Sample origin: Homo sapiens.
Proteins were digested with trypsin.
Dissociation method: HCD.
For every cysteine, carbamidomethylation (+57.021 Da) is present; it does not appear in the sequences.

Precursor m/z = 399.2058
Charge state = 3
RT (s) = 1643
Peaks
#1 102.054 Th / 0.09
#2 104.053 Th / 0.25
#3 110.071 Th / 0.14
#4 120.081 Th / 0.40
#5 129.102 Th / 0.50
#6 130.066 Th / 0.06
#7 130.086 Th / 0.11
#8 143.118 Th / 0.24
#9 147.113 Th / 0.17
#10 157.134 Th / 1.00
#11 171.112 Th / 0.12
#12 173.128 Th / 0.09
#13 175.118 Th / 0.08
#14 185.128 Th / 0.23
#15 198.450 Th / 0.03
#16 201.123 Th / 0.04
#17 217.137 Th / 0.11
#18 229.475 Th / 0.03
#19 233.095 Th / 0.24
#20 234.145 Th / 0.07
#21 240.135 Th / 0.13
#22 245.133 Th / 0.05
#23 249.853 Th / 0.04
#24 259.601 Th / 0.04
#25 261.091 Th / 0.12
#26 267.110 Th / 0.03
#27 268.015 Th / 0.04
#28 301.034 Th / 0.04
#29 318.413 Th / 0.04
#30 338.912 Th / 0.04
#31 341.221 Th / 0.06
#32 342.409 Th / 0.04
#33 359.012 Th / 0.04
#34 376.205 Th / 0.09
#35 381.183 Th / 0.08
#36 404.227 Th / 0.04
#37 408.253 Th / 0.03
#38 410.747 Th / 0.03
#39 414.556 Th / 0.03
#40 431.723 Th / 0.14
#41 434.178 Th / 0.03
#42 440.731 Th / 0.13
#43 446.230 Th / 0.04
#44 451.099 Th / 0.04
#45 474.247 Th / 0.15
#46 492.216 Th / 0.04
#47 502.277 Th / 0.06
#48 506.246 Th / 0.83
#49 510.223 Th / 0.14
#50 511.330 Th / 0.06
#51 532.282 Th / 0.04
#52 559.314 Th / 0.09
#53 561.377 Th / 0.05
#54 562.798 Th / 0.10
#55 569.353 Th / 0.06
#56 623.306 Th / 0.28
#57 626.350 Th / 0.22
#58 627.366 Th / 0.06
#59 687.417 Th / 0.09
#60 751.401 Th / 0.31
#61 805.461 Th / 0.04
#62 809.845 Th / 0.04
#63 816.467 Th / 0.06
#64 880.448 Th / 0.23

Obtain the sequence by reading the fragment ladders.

Precursor neutral mass is 1194.596 Da (m/z 399.2058, charge state 3+).

Starting from water plus a proton (19.018), the y series reads from the C-terminus:
y1 147.113: +128.095 = K
y2 234.145: +87.032 = S
y3 381.183: +147.038 = M(+15.99)
y4 510.223: +129.040 = E
y5 623.306: +113.083 = L/I
y6 751.401: +128.095 = K
y7 880.448: +129.047 = E
How far from the last y ion to MH+? 315.15 = residues not identified by this step

These singly charged ions give only part of the sequence: <gap 315.15>EKLEM[Oxidation]SK. L is written for L/I.

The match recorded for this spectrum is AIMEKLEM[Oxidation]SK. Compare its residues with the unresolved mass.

Gap 315.15 -> AIM (315.162)
The whole peptide comes to 1194.599 Da, against 1194.596 measured.

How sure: almost certain
Peak annotations:
147.11 → y1+
234.15 → y2+
381.18 → y3+
510.22 → y4+
623.31 → y5+
751.40 → y6+
376.21 → y6++
880.45 → y7+
440.73 → y7++
506.25 → y8++
185.13 → b2+
129.10 → y1-H2O+
130.09 → y1-NH3+
492.22 → y4-H2O+
431.72 → y7-H2O++
474.25 → y8-CH4SO++
157.13 → a2+
217.14 → internal-IM-CO
233.10 → internal-ME-CO
245.13 → internal-IM
261.09 → internal-ME
102.05 → imm E
104.05 → imm M